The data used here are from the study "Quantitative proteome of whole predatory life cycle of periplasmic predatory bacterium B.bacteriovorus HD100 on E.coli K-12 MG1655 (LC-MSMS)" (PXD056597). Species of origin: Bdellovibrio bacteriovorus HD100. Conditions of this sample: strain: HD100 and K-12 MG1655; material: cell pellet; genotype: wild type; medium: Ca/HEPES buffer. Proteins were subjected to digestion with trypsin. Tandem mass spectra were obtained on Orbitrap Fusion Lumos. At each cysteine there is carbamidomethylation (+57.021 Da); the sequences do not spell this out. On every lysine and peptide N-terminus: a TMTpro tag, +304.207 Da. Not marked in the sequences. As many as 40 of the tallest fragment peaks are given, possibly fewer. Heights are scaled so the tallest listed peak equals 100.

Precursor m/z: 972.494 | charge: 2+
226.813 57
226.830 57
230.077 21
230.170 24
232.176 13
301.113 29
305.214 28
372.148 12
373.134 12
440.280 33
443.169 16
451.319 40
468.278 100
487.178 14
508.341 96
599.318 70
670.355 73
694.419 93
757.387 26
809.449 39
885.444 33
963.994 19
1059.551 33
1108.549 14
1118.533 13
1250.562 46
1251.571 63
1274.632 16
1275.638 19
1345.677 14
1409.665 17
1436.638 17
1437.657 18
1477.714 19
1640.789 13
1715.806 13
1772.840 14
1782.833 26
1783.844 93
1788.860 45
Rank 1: YMASQSYDWGK
Reliability: 99%
Formula: C76[13C]14H132N16[15N]4O25S | Monoisotopic mass: 1942.9744 Da | Explained intensity: 60% | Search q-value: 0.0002 | Protein match: Outer membrane protein beta-barrel domain-containing protein (Bd1100, Q6MNX7) | Residues whose order the peaks leave open: S6-Y7
Explained peaks: 305.21 whole tag, 440.28 a1, 451.32 y1, 468.28 b1, 508.34 y2, 599.32 b2, 670.36 b3, 694.42 y3, 757.39 b4, 809.45 y4, 885.44 b5, 1059.55 y6, 1250.56 b8, 1251.57 b8 isotope, 1274.63 y8, 1275.64 y8 isotope, 1345.68 y9, 1436.64 b9